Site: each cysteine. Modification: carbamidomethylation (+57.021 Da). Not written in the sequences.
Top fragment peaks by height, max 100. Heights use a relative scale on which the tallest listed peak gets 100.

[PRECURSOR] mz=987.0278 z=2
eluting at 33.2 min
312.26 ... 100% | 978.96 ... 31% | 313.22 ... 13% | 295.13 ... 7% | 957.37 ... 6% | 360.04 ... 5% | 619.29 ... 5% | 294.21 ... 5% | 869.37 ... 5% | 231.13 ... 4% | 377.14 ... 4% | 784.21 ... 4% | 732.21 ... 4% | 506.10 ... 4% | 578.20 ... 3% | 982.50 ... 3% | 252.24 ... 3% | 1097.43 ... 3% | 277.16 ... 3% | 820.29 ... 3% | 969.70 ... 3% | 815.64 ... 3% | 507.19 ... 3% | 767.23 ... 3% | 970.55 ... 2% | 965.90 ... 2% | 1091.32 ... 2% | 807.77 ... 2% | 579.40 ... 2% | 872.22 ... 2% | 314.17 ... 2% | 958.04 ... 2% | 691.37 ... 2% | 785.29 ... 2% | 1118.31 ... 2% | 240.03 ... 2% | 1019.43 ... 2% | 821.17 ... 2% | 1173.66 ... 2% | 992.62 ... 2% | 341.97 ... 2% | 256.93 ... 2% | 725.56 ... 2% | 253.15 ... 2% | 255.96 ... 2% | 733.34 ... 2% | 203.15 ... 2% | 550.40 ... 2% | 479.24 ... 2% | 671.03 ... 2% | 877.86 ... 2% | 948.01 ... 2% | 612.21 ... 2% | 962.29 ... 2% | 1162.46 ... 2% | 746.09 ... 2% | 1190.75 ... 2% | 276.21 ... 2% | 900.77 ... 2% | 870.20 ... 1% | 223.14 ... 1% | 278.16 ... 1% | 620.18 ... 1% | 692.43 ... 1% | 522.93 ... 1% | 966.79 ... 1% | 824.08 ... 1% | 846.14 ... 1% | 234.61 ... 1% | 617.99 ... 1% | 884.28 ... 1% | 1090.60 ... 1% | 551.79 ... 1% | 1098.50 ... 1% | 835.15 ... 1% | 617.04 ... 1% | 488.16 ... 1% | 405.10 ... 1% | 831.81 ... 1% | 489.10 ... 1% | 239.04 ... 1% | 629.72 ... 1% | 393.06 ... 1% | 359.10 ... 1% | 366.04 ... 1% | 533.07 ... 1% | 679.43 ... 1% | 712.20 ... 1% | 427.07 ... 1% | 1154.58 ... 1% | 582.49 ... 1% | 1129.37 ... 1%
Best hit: IAAANHIENRVPFLDHR (prob. 99%)
Molecular formula: C87H137N29O24 | Calculated mass: 1972.0391 Da | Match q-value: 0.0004 | Taxon: Bacillus subtilis | Precursor neutral mass: 1972.041 Da | Residues the ladder does not order: I1-H6, N9-V11, P12-D15, H16-R17
What each peak is: y2-H2O at 294.21, y2-NH3 at 295.13, y2 at 312.26, b6 at 578.20, b7 at 691.37, y6 at 784.21, y6 13C at 785.29, b8 at 820.29, b8 13C at 821.17, prec-NH3 2+ at 978.96

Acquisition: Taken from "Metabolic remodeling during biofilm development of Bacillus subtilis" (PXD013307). The sample analysed here came from Bacillus subtilis subsp. subtilis NCIB 3610 = ATCC 6051 = DSM 10. enzyme=trypsin. Precursors were fragmented using HCD. The fragment scans are low resolution (about ±0.5 m/z).